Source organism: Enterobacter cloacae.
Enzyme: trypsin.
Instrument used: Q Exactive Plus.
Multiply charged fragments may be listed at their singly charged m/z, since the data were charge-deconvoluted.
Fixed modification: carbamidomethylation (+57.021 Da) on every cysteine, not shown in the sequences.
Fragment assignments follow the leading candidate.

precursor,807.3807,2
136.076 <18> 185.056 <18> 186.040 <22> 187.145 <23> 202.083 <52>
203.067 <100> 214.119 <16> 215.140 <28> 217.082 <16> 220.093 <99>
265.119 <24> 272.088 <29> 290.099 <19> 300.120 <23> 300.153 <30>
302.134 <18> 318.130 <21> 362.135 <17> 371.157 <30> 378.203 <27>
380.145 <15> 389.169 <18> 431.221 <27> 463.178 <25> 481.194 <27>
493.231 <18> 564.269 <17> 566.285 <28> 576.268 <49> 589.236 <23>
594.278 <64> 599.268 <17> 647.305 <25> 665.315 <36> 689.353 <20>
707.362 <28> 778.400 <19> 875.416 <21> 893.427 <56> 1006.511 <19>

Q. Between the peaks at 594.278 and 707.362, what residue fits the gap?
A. The residue matching the gap of 113.084 is leucine or isoleucine (L/I), residue mass 113.084.

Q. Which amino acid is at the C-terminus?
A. Serine [S].

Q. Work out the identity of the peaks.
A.
y2 +NS: 220.093
b2 +IT: 215.140
b5 +DTY: 594.278
b6 +L: 707.362
b7 +A: 778.400
b8 +D: 893.427
b9 +L: 1006.511
y2-H2O: 202.083
y2-NH3: 203.067
y3-NH3: 302.134
y4-NH3: 389.169
b5-H2O: 576.268
b6-H2O: 689.353
b8-H2O: 875.416
a2: 187.145
a5: 566.285
int. VN: 214.119
int. TD: 217.082
int. TY: 265.119
int. SDS-H2O: 272.088
int. SDS: 290.099
int. TDT-H2O: 300.120
int. TDT: 318.130
int. DTY-H2O: 362.135
int. TYL: 378.203
int. DTY: 380.145
int. TDTY: 481.194
int. DTYL: 493.231
imm Y: 136.076

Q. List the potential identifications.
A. ITDTYLADLSDSVNS - 0.99

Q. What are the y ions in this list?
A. y2.

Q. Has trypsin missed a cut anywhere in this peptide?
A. There are none.

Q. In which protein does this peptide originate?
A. Phage tail sheath protein (HWQ14_08380, A0A7H8UCX9), residues 383 to 397 (shared; other genes: 5).